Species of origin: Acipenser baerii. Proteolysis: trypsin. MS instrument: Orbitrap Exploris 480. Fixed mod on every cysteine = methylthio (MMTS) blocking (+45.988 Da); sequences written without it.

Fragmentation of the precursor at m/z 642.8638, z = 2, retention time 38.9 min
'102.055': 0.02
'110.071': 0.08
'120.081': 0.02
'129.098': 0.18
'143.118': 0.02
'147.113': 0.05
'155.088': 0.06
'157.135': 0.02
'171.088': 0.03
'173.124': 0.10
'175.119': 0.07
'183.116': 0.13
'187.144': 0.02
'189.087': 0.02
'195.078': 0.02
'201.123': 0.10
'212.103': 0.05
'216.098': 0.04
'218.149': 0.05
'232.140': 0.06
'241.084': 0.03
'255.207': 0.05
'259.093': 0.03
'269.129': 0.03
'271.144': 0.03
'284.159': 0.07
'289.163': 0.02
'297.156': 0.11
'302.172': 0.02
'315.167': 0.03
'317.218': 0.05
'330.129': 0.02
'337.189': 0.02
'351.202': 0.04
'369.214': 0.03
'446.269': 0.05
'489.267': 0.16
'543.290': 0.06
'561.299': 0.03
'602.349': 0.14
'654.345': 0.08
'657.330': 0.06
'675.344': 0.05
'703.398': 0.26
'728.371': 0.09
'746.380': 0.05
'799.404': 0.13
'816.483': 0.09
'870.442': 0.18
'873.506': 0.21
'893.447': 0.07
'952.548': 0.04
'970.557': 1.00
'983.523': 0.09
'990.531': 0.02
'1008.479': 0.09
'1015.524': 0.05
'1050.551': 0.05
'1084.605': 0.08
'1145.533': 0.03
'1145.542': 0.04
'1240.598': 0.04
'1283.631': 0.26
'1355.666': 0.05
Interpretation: VTNPGLTIGDVAK [99%]
PTMs: none
Monoisotopic mass: 1283.7085 Da
Error: +3.5 ppm
Matched intensity: 49%
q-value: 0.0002
Precursor neutral mass: 1283.713 Da
Order not shown by the fragments: V1-T2, G9-D10
Peak annotations:
147.113,y1+
201.123,b2+
212.103,int(NP)
216.098,int(TN)
218.149,y2+
297.156,b3-H2O+
315.167,b3+
317.218,y3+
369.214,int(PGLT)
489.267,y5+
602.349,y6+
703.398,y7+
816.483,y8+
873.506,y9+
952.548,y10-H2O+
970.557,y10+
1050.551,b11-NH3+
1084.605,y11+